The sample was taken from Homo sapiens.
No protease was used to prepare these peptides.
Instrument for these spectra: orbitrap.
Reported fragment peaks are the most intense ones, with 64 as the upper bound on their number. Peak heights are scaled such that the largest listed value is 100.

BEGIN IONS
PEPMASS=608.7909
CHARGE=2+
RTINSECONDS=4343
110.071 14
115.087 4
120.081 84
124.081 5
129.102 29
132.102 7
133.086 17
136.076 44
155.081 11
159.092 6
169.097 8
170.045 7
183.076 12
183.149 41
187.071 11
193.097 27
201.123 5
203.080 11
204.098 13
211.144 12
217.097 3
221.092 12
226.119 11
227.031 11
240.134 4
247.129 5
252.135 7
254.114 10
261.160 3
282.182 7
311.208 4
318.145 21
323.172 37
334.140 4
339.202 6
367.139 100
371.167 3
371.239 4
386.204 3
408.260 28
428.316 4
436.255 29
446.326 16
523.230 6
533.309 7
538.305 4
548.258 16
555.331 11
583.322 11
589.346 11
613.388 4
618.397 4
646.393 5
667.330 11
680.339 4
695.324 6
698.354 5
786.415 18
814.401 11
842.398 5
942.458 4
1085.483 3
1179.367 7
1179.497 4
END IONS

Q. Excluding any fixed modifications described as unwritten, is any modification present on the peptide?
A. Modifications to report: none.

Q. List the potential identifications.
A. RYNNFFQDL
Estimated probability: 90%

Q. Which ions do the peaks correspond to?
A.
132.102 y1
247.129 y2
548.258 b4
695.324 b5
842.398 b6
1085.483 b8
667.330 a5
814.401 a6
120.081 F immonium
136.076 Y immonium

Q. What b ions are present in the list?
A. b4, b5, b6 and b8.

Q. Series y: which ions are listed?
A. y1 and y2.

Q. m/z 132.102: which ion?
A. The peak at m/z 132.102 is y1: the last residue (L), charge 1+.